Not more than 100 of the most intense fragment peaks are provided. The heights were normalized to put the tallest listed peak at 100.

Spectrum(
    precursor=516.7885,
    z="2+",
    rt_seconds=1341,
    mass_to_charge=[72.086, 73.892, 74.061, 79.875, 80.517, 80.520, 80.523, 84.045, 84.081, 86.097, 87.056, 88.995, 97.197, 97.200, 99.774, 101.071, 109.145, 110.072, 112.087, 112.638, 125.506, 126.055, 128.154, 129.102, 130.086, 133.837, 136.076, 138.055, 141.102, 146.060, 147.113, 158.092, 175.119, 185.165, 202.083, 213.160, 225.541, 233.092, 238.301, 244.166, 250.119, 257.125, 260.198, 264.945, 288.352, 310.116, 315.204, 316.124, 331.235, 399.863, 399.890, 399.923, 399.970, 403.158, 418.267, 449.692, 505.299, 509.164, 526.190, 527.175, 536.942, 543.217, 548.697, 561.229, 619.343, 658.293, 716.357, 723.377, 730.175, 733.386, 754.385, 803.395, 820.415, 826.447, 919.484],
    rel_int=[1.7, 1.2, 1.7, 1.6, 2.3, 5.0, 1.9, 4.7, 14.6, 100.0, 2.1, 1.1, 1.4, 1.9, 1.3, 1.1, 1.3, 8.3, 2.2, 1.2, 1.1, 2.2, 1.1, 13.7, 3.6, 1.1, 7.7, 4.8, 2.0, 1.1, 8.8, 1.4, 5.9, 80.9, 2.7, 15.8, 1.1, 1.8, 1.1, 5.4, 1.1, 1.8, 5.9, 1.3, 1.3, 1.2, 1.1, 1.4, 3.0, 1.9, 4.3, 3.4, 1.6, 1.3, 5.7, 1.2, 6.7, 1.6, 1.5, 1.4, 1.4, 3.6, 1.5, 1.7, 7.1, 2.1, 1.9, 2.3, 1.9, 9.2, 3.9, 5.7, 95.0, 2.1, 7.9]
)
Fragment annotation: 147.113 y1, 260.198 y2, 331.235 y3, 418.267 y4, 505.299 y5, 619.343 y6, 733.386 y7, 820.415 y8, 919.484 y9, 213.160 b2, 129.102 y1-H2O, 130.086 y1-NH3, 716.357 y7-NH3, 803.395 y8-NH3, 185.165 a2, 202.083 SN internal, 316.124 SNN internal, 403.158 SNNS internal, 84.081 Imm-K-NH3, 86.097 Imm-L/I, 87.056 Imm-N
Top candidate: LVSNNSSALK
Est. probability: 0.99
Calculated mass: 1031.5611 Da
Error: +1.3 ppm
Bond coverage: 9 of 9
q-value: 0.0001
Source protein: Nucleolar protein 12 (G4VSL0)
Residues: 660-669
Protein's organism: Schistosoma mansoni
Observed mass: 1031.562 Da

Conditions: The sample was sourced from Schistosoma mansoni. Sample details: material: esophageal fragment; time: adult, 45 days after mouse infection. The peptides come from proteins digested with trypsin.